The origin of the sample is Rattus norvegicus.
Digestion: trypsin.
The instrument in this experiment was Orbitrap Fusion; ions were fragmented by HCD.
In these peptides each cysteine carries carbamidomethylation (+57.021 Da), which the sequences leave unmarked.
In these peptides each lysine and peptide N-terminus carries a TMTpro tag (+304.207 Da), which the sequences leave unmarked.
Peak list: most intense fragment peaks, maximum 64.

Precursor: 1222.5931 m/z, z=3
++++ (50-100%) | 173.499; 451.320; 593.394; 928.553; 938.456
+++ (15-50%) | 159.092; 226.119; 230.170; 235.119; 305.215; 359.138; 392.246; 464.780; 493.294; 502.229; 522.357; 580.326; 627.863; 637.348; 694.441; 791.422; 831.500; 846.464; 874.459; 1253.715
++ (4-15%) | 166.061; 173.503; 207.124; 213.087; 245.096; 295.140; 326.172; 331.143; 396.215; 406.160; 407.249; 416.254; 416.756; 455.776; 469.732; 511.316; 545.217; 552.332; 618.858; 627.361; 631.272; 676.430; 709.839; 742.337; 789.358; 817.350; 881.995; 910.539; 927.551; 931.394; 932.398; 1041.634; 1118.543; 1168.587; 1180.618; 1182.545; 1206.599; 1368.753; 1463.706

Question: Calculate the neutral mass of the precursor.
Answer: Neutral mass: 3664.757 Da; formula: (m/z − 1.00728) × 3.

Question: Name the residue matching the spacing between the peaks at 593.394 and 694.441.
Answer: The interval measures 101.047 and matches threonine (T), residue mass 101.048.

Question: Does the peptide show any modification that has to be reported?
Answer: Yes, it has oxidation on M7 and oxidation on M9.

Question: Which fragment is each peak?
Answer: 451.320 is y1+ +K, 522.357 is y2+ +A, 593.394 is y3+ +A, 694.441 is y4+ +T, 831.500 is y5+ +H, 416.254 is y5++, 928.553 is y6+ +P, 464.780 is y6++, 1041.634 is y7+ +L, 1253.715 is y9+ +PD, 627.361 is y9++, 392.246 is b1+ +S, 493.294 is b2+ +T, 580.326 is b3+ +S, 637.348 is b4+ +G, 791.422 is b6+ +PG, 938.456 is b7+ +M[Oxidation], 1182.545 is b9+ +PM[Oxidation], 676.430 is y4-H2O+, 407.249 is y5-H2O++, 910.539 is y6-H2O+, 455.776 is y6-H2O++, 874.459 is b7-CH4SO+, 1118.543 is b9-CH4SO+, 552.332 is a3+, 207.124 is PH-CO internal, 213.087 is PD internal, 226.119 is PQ internal, 235.119 is PH internal, 245.096 is M[Oxidation]P internal, 326.172 is PDL internal, 359.138 is PM[Oxidation]N internal, 406.160 is FEE internal, 502.229 is PQFE internal, 545.217 is PM[Oxidation]NW internal, 631.272 is PQFEE internal, 817.350 is PQFEEW internal, 159.092 is imm W, 305.215 is intact tag, 416.756 is y5++ isotope, 627.863 is y9++ isotope

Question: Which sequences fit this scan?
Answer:
  STSGPGM[Oxidation]PM[Oxidation]NWPQFEEWNPDLPHTAAK (0.99)

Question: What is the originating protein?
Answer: Protein kinase C and casein kinase substrate in neurons protein 1 (Pacsin1, Q9Z0W5), residues 286 to 312.